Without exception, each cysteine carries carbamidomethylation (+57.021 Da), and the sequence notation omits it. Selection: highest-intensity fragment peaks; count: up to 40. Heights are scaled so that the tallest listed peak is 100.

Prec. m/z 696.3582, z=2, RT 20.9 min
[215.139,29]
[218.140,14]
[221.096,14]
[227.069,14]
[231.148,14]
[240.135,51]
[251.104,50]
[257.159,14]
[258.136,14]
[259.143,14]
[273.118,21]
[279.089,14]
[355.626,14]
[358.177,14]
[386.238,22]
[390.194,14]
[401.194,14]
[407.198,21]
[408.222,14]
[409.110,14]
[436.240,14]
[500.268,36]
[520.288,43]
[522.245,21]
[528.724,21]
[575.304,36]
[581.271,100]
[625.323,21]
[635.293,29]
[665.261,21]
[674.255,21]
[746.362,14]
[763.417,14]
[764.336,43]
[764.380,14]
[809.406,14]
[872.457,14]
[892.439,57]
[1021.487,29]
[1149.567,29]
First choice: IEKEKEDLMEK
P(correct): 0.99
Chemical formula: C59H102N14O22S
Calculated mass: 1390.7014 Da
Bonds covered: 6 of 10
Order taken from the database: I1-E2, E6-D7, M9-K11
Annotated peaks:
[215.139,29] "a2"
[218.140,14] "none"
[221.096,14] "none"
[227.069,14] "none"
[231.148,14] "none"
[240.135,51] "none"
[251.104,50] "none"
[257.159,14] "none"
[258.136,14] "none"
[259.143,14] "none"
[273.118,21] "none"
[279.089,14] "none"
[355.626,14] "none"
[358.177,14] "none"
[386.238,22] "int. KEK"
[390.194,14] "none"
[401.194,14] "none"
[407.198,21] "y3"
[408.222,14] "none"
[409.110,14] "none"
[436.240,14] "none"
[500.268,36] "b4"
[520.288,43] "y4"
[522.245,21] "none"
[528.724,21] "none"
[575.304,36] "y9++"
[581.271,100] "none"
[625.323,21] "none"
[635.293,29] "none"
[665.261,21] "none"
[674.255,21] "none"
[746.362,14] "none"
[763.417,14] "none"
[764.336,43] "y6"
[764.380,14] "none"
[809.406,14] "none"
[872.457,14] "none"
[892.439,57] "y7"
[1021.487,29] "y8"
[1149.567,29] "y9"

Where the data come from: Sample species: Oncorhynchus mykiss. Experimental condition: material: posterior intestinal mucosa; treatment: Yersinia ruckeri biotype 2 (A7959-11) bath exposure; time: 3 days post exposure; extract: FASP tryptic digest. Protease for the digest: trypsin. MS/MS acquired on TripleTOF 5600.